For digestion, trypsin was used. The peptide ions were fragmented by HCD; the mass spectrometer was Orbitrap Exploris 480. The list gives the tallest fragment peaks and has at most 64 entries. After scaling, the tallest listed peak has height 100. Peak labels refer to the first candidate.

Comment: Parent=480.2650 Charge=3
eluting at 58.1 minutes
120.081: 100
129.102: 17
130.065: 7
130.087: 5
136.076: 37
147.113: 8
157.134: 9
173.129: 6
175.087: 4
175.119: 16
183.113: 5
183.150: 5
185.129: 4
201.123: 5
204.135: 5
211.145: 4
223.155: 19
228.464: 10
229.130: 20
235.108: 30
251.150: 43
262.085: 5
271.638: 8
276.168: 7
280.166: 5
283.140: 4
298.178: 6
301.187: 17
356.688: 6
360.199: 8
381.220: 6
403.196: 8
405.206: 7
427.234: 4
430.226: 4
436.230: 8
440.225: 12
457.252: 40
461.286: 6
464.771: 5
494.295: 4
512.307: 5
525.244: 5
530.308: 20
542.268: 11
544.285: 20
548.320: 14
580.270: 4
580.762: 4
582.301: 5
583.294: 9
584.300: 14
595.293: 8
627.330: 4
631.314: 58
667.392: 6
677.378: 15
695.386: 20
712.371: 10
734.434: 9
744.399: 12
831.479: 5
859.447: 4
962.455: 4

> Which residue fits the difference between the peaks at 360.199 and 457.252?
The gap equals 97.053 and corresponds to proline (P), which has a residue mass of 97.053.

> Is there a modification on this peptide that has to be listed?
None to report.

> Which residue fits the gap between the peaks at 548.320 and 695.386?
With a residue mass of 147.068, phenylalanine (F) matches the gap of 147.066.

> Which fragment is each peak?
  120.08 imm. F
  173.13 int. LS-CO
  175.12 y1
  183.11 int. LS-H2O
  183.15 int. LP-CO
  201.12 int. LS
  211.15 int. LP
  223.16 a2
  229.13 y4++
  235.11 int. SF
  251.15 b2
  280.17 int. PLS-H2O
  283.14 int. PGQ
  298.18 int. PLS
  360.20 y3
  440.23 y4-NH3
  457.25 y4
  461.29 b4
  530.31 b5-H2O
  544.29 y5
  548.32 b5
  631.31 y6
  667.39 a6
  677.38 b6-H2O
  695.39 b6
  744.40 y7

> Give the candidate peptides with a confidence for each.
* HLPLSFLSSPGQR: almost certain, 99%

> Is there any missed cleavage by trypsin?
Missed cleavages: none.

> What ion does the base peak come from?
m/z 120.081: imm. F, the immonium ion of phenylalanine.

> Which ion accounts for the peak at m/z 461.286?
Assignment for m/z 461.286: b4, i.e. the first 4 residues (HLPL), charge 1+.

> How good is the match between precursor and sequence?
The calculated m/z comes out at 480.2649, for an error of +0.2 ppm.